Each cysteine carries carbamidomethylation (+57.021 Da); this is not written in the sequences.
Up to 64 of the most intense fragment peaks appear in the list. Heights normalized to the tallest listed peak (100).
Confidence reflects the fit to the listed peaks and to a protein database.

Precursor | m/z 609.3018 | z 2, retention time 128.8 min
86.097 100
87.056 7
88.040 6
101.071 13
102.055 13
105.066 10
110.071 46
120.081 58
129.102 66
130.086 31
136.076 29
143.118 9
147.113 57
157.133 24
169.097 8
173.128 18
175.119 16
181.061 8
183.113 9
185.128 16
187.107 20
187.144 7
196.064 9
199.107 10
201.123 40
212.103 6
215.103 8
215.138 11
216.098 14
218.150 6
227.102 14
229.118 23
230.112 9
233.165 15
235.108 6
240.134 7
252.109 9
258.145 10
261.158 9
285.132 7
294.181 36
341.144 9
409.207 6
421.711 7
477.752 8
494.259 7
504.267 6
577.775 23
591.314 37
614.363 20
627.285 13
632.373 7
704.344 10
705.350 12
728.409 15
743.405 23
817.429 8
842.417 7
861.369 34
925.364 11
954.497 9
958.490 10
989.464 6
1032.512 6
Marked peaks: 86.097 [imm L/I]; 87.056 [imm N]; 88.040 [a(1)]; 110.071 [imm H]; 120.081 [imm F]; 129.102 [y(1)-H2O]; 130.086 [y(1)-NH3]; 136.076 [imm Y]; 147.113 [y(1)]; 201.123 [a(2)]; 212.103 [NP internal]; 229.118 [b(2)]; 233.165 [LF-CO internal]; 252.109 [HN internal]; 261.158 [LF internal]; 285.132 [FH internal]; 421.711 [y(7)++]; 494.259 [y(4)]; 591.314 [y(5)]; 627.285 [b(5)]; 705.350 [y(6)]; 842.417 [y(7)]
Shortlist: {"DLFHNPPSYK": "secure, 99%"}
Mods: none
Chemical formula: C57H80N14O16
Monoisotopic mass: 1216.5877 Da
Precursor mass error: +1.1 ppm
Protein's organism: Danio rerio
Observed mass: 1216.589 Da

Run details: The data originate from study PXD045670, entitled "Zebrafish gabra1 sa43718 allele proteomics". The sample originates from Danio rerio. Experimental condition: material: whole brain homogenate. Peptides were produced with trypsin as the protease. The measurements were made on Q Exactive.